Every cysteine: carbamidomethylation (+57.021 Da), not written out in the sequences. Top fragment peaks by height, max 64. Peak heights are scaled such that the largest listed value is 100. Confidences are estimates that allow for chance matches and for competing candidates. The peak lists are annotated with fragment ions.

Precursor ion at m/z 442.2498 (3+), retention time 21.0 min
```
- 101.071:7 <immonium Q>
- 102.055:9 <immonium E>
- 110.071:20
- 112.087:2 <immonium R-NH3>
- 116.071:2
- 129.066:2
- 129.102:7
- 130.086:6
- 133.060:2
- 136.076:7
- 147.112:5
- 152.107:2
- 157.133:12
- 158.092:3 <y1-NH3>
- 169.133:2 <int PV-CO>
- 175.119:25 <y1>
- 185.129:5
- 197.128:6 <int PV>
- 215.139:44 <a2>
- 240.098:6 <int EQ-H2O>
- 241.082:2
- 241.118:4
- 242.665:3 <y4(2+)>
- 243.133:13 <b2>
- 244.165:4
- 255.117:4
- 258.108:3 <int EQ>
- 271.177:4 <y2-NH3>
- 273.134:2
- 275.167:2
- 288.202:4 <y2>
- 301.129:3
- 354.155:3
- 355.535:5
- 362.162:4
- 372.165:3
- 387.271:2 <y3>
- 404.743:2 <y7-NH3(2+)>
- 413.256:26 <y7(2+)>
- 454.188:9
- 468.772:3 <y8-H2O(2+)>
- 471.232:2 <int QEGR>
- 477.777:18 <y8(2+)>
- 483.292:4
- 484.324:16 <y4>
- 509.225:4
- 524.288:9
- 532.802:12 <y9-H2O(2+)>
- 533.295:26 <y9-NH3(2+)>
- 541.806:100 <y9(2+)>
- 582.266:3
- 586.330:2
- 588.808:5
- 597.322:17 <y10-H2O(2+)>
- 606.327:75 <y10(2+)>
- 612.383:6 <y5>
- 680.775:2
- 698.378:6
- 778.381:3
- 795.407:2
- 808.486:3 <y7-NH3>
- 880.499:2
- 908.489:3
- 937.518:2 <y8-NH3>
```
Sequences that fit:
1. LEQEGRQPVIR	0.99
Modified residues: none
Chemical formula: C56H97N19O18
Precursor mass error: +1.3 ppm
Intensity explained: 73%
Backbone bonds with an ion: 9 of 10
Observed mass: 1323.728 Da
Stretches of unproven order: G5-R6

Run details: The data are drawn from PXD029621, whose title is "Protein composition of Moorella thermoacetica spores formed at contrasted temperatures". Sampled organism(s): Moorella thermoacetica ATCC 39073. Experimental condition: strain: ATCC 39073; material: spores; treatment: sporulation at 55 °C; medium: meat liver agar; extract: total spore protein extract. Proteolysis: trypsin. Instrument: Exactive Plus, HCD.